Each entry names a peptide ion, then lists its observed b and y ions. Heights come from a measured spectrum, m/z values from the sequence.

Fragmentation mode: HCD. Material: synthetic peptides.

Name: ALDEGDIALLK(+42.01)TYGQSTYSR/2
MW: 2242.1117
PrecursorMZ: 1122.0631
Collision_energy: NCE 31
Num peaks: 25
175.119 7 y1
185.128 11 b2
262.151 9 y2
300.155 19 b3
425.214 10 y3
429.198 7 b4
486.219 11 b5
526.262 10 y4
601.246 40 b6
613.294 22 y5
714.330 22 b7
741.353 12 y6
785.368 26 b8
798.374 46 y7
898.452 15 b9
961.437 49 y8
1011.536 4 b10
1062.485 96 y9
1232.591 100 y10
1345.675 83 y11
1458.759 55 y12
1529.796 60 y13
1642.880 10 y14
1757.907 3 y15
1814.928 4 y16

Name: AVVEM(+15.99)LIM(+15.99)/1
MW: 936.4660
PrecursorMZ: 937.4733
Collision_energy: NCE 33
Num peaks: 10
166.053 62 y1
171.113 39 b2
270.181 24 b3
279.137 87 y2
392.221 35 y3
399.224 67 b4
539.257 22 y4
546.259 100 b5
659.343 97 b6
772.427 11 b7

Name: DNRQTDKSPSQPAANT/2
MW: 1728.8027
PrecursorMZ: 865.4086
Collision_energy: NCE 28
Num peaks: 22
305.146 2 y3
386.178 3 b3
473.235 83 y5
514.237 3 b4
601.294 5 y6
615.284 8 b5
629.295 9 b11^2+
677.821 3 b12^2+
713.339 24 b13^2+
730.311 31 b6
748.858 45 b14^2+
750.874 3 y14^2+
785.379 30 y8
805.880 53 b15^2+
807.895 100 y15^2+
858.406 23 b7
872.411 17 y9
945.438 29 b8
1000.506 18 y10
1115.533 3 y11
1129.523 4 b10
1257.582 38 b11

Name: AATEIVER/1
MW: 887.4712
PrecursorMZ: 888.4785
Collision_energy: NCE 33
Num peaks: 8
175.119 100 y1
244.129 15 b3
304.162 9 y2
373.172 77 b4
403.230 10 y3
486.256 46 b5
516.314 62 y4
585.324 14 b6

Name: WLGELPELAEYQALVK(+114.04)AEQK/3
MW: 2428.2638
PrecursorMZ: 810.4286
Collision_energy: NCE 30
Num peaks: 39
147.113 5 y1
275.171 10 y2
300.171 37 b2
357.192 8 b3
359.198 1 y5^2+
404.214 10 y3
408.732 4 y6^2+
465.274 4 y7^2+
475.251 33 y4
486.235 18 b4
500.793 3 y8^2+
564.822 2 y9^2+
599.319 16 b5
646.354 3 y10^2+
710.875 2 y11^2+
717.389 56 y5
746.394 3 y12^2+
802.936 5 y13^2+
816.457 43 y6
825.414 9 b7
867.457 1 y14^2+
915.983 100 y15^2+
929.541 37 y7
938.498 8 b8
972.525 20 y16^2+
1000.579 45 y8
1009.535 7 b9
1037.047 1 y17^2+
1065.557 20 y18^2+
1122.099 4 y19^2+
1128.637 22 y9
1138.578 13 b10
1291.700 16 y10
1301.641 2 b11
1420.743 12 y11
1491.780 11 y12
1500.737 1 b13
1604.864 4 y13
1830.960 2 y15

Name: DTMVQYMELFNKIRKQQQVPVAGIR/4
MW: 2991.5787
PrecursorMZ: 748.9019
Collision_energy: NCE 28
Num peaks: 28
175.119 4 y1
217.082 20 b2
306.695 9 y6^2+
348.122 24 b3
416.262 2 y4
447.191 11 b4
575.249 1 b5
612.383 32 y6
628.043 2 y16^3+
665.737 4 y17^3+
690.415 2 y12^2+
708.752 6 y18^3+
746.957 4 y13^2+
752.432 22 y19^3+
794.408 1 b19^3+
806.786 55 y20^3+
811.005 2 y14^2+
849.472 100 y21^3+
868.026 4 y15^2+
882.495 73 y22^3+
883.461 6 b22^3+
926.175 39 y23^3+
941.560 6 y16^2+
998.102 4 y17^2+
1062.624 2 y18^2+
1128.144 5 y19^2+
1191.109 1 b19^2+
1209.676 4 y20^2+

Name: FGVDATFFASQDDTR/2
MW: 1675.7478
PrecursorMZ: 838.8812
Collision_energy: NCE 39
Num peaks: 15
175.119 17 y1
205.097 28 b2
276.167 100 y2
304.166 5 b3
391.194 16 y3
419.193 9 b4
506.221 4 y4
634.279 4 y5
721.311 14 y6
792.348 19 y7
939.417 24 y8
1086.485 18 y9
1187.533 14 y10
1258.570 7 y11
1373.597 7 y12

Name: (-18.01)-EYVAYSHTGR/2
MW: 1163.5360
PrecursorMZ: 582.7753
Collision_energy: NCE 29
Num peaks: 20
175.119 5 y1
232.140 13 y2
275.103 3 b2
279.143 8 y5^2+
333.188 22 y3
360.675 28 y6^2+
374.171 83 b3
396.193 41 y7^2+
445.208 55 b4
445.728 25 y8^2+
470.247 33 y4
527.259 2 y9^2+
557.279 100 y5
608.271 5 b5
695.304 3 b6
720.342 71 y6
791.379 59 y7
832.362 4 b7
890.448 5 y8
933.410 3 b8

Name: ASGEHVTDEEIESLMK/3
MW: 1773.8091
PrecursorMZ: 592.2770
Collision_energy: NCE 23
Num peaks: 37
147.113 10 y1
159.076 18 b2
278.153 11 y2
304.160 2 y5^2+
341.661 3 b7^2+
360.702 30 y6^2+
391.237 5 y3
399.175 10 b8^2+
425.223 4 y7^2+
463.696 25 b9^2+
478.269 31 y4
482.199 3 b5
489.744 2 y8^2+
528.217 53 b10^2+
547.258 2 y9^2+
581.268 8 b6
584.759 14 b11^2+
597.782 2 y10^2+
607.312 100 y5
649.281 8 b12^2+
682.315 7 b7
692.797 4 b13^2+
715.845 4 y12^2+
720.396 70 y6
749.339 2 b14^2+
780.367 2 y13^2+
797.342 17 b8
808.877 59 y14^2+
814.859 1 b15^2+
849.439 27 y7
852.393 40 y15^2+
926.385 29 b9
978.481 5 y8
1055.428 59 b10
1093.508 4 y9
1168.512 3 b11
1194.556 2 y10